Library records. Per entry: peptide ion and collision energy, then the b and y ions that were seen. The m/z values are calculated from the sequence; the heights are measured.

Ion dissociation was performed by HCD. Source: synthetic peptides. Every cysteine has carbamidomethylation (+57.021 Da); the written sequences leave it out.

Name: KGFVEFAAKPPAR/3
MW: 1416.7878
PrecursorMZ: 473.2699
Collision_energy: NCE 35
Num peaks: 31
172.108 1 y3^2+
175.119 10 y1
186.124 2 b2
220.634 20 y4^2+
246.156 1 y2
281.155 1 b5^2+
284.682 2 y5^2+
320.200 1 y6^2+
333.192 2 b3
343.209 19 y3
355.719 3 y7^2+
390.208 1 b7^2+
429.253 6 y8^2+
432.261 3 b4
440.262 100 y4
493.775 4 y9^2+
538.300 3 b10^2+
543.309 5 y10^2+
561.303 8 b5
568.357 12 y5
616.843 2 y11^2+
639.394 14 y6
645.354 8 y12^2+
708.372 6 b6
710.431 10 y7
779.409 6 b7
850.446 5 b8
857.499 6 y8
978.541 1 b9
986.542 4 y9
1085.610 1 y10

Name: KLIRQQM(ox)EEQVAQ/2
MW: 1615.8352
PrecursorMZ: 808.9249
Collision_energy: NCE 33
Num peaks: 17
147.076 42 y1
218.114 41 y2
317.182 6 y3
355.270 4 b3
445.241 4 y4
511.371 6 b4
522.287 9 b8^2+
586.808 28 b9^2+
650.838 100 b10^2+
700.372 42 b11^2+
735.890 17 b12^2+
767.489 9 b6
914.524 5 b7
1043.567 5 b8
1172.609 12 b9
1300.668 7 b10
1399.736 5 b11

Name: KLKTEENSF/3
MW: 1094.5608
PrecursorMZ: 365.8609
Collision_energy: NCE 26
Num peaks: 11
166.086 100 y1
242.186 9 b2
253.118 14 y2
300.689 3 b5^2+
365.211 28 b6^2+
370.281 3 b3
422.232 26 b7^2+
465.748 23 b8^2+
600.372 3 b5
729.414 8 b6
843.457 5 b7

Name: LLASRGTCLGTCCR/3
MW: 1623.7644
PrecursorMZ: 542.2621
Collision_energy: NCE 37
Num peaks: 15
175.119 5 y1
227.175 8 b2
335.150 3 y2
495.180 6 y3
596.228 5 y4
620.771 2 y10^2+
653.249 22 y5
664.287 9 y11^2+
699.805 100 y12^2+
756.347 37 y13^2+
766.333 7 y6
859.445 4 b8
926.364 3 y7
1027.412 2 y8
1084.433 6 y9

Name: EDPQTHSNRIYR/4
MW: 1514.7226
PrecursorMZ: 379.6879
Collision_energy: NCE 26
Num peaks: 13
175.119 4 y1
245.077 2 b2
315.839 4 y7^3+
338.182 1 y2
349.521 7 y8^3+
361.209 2 y5^2+
392.207 3 y9^3+
404.725 14 y6^2+
424.558 100 y10^3+
462.901 5 y11^3+
473.254 11 y7^2+
523.778 34 y8^2+
587.807 26 y9^2+

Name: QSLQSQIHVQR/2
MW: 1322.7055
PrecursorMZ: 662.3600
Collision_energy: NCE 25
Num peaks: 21
175.119 33 y1
216.098 34 b2
303.178 57 y2
329.182 32 b3
402.246 54 y3
434.243 6 y7^2+
457.241 17 b4
498.273 6 y8^2+
539.305 100 y4
544.273 16 b5
554.815 51 y9^2+
598.331 33 y10^2+
652.389 49 y5
780.448 23 y6
785.415 12 b7
867.480 92 y7
922.474 13 b8
995.538 52 y8
1021.543 17 b9
1108.622 18 y9
1149.601 5 b10